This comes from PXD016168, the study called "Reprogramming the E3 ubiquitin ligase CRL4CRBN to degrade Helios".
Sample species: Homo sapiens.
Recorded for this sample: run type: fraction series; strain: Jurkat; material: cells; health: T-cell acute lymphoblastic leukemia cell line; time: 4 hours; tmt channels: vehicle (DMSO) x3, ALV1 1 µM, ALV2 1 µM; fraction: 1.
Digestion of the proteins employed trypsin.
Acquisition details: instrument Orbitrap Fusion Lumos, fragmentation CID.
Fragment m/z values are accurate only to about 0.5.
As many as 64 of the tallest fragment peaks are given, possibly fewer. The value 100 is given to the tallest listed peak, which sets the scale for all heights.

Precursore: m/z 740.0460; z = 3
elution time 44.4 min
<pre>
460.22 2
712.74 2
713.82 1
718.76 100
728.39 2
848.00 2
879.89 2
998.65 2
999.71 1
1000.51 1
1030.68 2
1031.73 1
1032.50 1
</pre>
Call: (+229.16)-DDGSSM(+15.99)SFYVRPSPAK(+229.16)
P(correct): 60%
Competing matches: n/a
Neutral mass: 2217.116 Da
Peak labels: 460.22 b2, 728.39 y5, 879.89 y14(2+)